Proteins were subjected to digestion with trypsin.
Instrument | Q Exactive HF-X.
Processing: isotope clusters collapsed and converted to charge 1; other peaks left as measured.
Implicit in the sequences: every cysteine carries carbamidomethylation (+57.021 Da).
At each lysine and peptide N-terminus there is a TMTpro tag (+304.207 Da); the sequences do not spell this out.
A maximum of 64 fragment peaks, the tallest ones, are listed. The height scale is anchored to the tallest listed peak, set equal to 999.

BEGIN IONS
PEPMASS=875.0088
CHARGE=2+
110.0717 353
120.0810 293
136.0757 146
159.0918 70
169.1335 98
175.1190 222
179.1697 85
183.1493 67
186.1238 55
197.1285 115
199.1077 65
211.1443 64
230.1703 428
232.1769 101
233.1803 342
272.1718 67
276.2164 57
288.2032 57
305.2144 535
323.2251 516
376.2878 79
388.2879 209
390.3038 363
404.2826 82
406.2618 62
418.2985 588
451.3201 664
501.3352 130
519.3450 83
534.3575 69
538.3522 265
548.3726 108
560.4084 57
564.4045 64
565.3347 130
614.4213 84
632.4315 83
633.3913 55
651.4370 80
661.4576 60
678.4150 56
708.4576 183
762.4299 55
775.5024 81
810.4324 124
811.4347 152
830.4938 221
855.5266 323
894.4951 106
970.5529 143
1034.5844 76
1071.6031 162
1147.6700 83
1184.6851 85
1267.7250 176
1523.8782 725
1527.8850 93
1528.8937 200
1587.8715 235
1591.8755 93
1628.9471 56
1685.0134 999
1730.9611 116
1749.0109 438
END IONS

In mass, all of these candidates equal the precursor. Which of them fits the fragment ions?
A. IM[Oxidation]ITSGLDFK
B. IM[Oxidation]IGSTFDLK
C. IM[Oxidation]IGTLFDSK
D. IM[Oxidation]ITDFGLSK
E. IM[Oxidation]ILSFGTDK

Candidate D. b and y ions that find a matching peak: 7 for A, 7 for B, 7 for C, 12 for D and 6 for E.

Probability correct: 99%
Annotation: 451.3201 (y1), 538.3522 (y2), 651.4370 (y3), 708.4576 (y4), 855.5266 (y5), 970.5529 (y6), 1071.6031 (y7), 1184.6851 (y8), 418.2985 (b1), 565.3347 (b2), 678.4150 (b3), 894.4951 (b5), 1267.7250 (y9-64), 501.3352 (b2-64), 614.4213 (b3-64), 830.4938 (b5-64), 1034.5844 (b7-64), 1147.6700 (b8-64), 390.3038 (a1), 1749.0109 (parent), 120.0810 (immonium F), 305.2144 (tag ion)